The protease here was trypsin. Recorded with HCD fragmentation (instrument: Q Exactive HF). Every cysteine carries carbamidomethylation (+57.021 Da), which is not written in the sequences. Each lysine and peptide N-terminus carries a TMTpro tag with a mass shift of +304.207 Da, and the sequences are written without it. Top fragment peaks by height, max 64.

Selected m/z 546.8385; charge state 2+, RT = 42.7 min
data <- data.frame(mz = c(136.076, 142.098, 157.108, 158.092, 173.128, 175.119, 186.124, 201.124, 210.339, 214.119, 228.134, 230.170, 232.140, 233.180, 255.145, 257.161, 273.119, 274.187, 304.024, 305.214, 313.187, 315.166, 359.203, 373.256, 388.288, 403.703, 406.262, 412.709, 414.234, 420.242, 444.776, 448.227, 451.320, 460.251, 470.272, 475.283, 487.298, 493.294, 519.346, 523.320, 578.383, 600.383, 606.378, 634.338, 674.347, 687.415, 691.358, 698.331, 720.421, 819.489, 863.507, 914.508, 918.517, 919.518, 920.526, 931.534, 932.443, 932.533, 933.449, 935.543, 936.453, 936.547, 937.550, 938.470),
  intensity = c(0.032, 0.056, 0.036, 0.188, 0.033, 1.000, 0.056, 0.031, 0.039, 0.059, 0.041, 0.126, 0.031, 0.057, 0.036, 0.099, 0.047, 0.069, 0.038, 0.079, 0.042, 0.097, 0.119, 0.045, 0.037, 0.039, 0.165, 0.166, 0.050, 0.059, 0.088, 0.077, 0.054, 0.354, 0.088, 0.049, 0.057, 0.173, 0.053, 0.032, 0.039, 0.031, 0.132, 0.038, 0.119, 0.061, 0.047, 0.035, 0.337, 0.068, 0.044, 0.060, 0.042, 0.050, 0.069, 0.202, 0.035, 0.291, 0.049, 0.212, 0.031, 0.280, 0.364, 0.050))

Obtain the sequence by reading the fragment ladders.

Precursor m/z 546.8385, charge 2+, neutral mass 1091.662 Da.

From the C-terminus, the y series, with water plus one proton (19.018) as its origin:
y1 175.119: +156.101 = R
y2 274.187: +99.068 = V
y3 373.256: +99.069 = V
y4 487.298: +114.042 = N
y5 600.383: +113.085 = L/I
y6 687.415: +87.032 = S
Subtracting the last y ion from MH+: 405.25 = T with the terminal +304.21

b ladder from the N-terminus, baseline proton = 1.007:
b1 406.262: +405.255 = T with the terminal +304.21
b2 493.294: +87.032 = S
b3 606.378: +113.084 = L/I
b4 720.421: +114.043 = N
b5 819.489: +99.068 = V
MH+ - H2O - last b ion: 255.17 = a gap that could be R + V

For the matched peptide, TSINVVR, the calculated mass is 1091.662 Da. Caveat: nothing in these steps tells L from I.

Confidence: 99%
Peak assignments: 157.11 y1-H2O, 158.09 y1-NH3, 175.12 y1, 257.16 y2-NH3, 274.19 y2, 305.21 cleaved tag, 313.19 int. NVV, 315.17 int. SIN, 373.26 y3, 406.26 b1, 414.23 int. SINV, 470.27 y4-NH3, 475.28 b2-H2O, 487.30 y4, 493.29 b2, 578.38 a3, 600.38 y5, 606.38 b3, 687.42 y6, 720.42 b4, 819.49 b5